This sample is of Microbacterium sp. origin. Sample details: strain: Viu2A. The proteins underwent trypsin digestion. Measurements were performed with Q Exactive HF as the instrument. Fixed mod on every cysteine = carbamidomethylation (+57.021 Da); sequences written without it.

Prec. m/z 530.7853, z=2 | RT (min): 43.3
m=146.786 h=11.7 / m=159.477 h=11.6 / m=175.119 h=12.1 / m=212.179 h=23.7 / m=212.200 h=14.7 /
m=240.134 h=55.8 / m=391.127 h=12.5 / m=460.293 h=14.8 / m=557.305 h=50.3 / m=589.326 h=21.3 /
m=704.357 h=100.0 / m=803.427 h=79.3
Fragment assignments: 704.357 (y6), 803.427 (y7), 240.134 (b3-H2O), 589.326 (y5), 460.293 (y4), 175.119 (y1)
ID: GTVVDETALR [0.99]
Modified residues: none | Molecular formula: C44H77N13O17 | Precursor error: +0.0 ppm | Share of listed intensity explained: 69%